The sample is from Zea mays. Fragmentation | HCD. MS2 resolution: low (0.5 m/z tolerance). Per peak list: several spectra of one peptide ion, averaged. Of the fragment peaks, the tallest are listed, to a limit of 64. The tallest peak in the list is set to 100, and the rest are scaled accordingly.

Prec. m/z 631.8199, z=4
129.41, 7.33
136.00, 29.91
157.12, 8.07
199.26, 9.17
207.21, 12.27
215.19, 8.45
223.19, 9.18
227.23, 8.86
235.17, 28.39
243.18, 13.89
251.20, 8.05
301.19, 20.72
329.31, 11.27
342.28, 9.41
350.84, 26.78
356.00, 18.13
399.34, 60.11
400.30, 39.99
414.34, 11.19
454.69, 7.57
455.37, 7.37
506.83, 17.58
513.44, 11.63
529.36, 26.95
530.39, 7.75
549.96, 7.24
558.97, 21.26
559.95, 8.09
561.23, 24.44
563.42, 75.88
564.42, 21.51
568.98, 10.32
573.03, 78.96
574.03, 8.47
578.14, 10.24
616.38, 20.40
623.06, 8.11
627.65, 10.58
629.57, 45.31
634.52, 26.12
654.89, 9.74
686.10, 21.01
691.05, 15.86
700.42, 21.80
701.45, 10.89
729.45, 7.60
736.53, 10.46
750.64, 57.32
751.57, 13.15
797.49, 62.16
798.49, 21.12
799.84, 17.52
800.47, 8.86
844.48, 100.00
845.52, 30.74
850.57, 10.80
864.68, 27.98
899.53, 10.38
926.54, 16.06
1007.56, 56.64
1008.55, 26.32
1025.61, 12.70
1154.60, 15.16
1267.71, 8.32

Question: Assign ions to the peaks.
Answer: 844.48 is b8; 573.03 is b10^2+; 563.42 is y5; 797.49 is y7; 399.34 is y7^2+; 750.64 is b13^2+; 1007.56 is b9; 629.57 is b11^2+; 400.30 is y4; 845.52 is b8 iso1; 136.00 is imm(Y); 864.68 is b15^2+; 529.36 is b5; 350.84 is y6^2+; 634.52 is y11^2+; 561.23 is y14^3+; 700.42 is y6; 564.42 is y5 iso1; 798.49 is y7 iso1; 686.10 is b12^2+; 616.38 is b6; 506.83 is y13^3+; 799.84 is b14^2+; 926.54 is y8; 691.05 is y12^2+; 1154.60 is y10; 1025.61 is y9; 513.44 is y9^2+; 329.31 is y3; 414.34 is b4; 701.45 is y6 iso1; 627.65 is parent-H2O^4+; 578.14 is y10^2+; 654.89 is b17^3+; 227.23 is b2-NH3; 1267.71 is y11; 530.39 is b5 iso1; 729.45 is b7

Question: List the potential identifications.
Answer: RSVADSIDYHIIEVEPHYAGPR 0.99

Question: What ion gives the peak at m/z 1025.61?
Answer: m/z 1025.61 is due to y9, that is, the last 9 residues (VEPHYAGPR), charge 1+.

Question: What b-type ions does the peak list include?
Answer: b4, b5, b6, b7, b8, b9, b10, b11, b12, b13, b14, b15 and b17.

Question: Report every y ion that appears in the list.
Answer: y3, y4, y5, y6, y7, y8, y9, y10, y11, y12, y13 and y14.